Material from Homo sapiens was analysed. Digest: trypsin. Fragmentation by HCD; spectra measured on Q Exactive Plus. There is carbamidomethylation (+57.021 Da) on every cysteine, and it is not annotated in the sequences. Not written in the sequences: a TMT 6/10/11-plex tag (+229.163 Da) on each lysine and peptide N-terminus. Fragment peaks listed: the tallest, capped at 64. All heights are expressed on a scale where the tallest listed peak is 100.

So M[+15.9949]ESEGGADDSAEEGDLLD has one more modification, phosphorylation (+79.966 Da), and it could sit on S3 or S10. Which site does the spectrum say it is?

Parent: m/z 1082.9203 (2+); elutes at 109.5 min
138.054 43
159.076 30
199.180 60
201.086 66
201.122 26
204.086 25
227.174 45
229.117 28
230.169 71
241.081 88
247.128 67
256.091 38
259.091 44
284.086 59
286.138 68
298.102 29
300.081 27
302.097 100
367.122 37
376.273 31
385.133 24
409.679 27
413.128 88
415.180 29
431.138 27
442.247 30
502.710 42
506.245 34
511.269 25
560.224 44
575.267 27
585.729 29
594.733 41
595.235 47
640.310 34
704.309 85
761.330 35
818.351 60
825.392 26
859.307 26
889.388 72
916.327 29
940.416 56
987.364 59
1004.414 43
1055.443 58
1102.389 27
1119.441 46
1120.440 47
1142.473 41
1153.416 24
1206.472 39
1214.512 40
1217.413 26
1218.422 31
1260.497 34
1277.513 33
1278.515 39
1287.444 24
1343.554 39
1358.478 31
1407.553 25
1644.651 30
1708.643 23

A modification at S3 accounts for b6+ at 916.327, b7+ at 987.364 and b8+ at 1102.389, whereas one at S10 does not. The peptide is M[+15.9949]ES[+79.9663]EGGADDSAEEGDLLD, with the modification on S3.

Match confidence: 0.99
Annotated peaks:
247.128,y2+
506.245,b2+
859.307,b5+
916.327,b6+
987.364,b7+
1102.389,b8+
1217.413,b9+
229.117,y2-H2O+
442.247,b2-CH4SO+
575.267,b3-H3PO4+
704.309,b4-H3PO4+
761.330,b5-H3PO4+
818.351,b6-H3PO4+
889.388,b7-H3PO4+
1004.414,b8-H3PO4+
1119.441,b9-H3PO4+
1153.416,b9-CH4SO+
1206.472,b10-H3PO4+
1277.513,b11-H3PO4+
286.138,GDL internal
302.097,ADD internal
415.180,EGDL internal
431.138,EEGD internal
230.169,whole tag
1120.440,b9-H3PO4+ isotope
1218.422,b9+ isotope
1278.515,b11-H3PO4+ isotope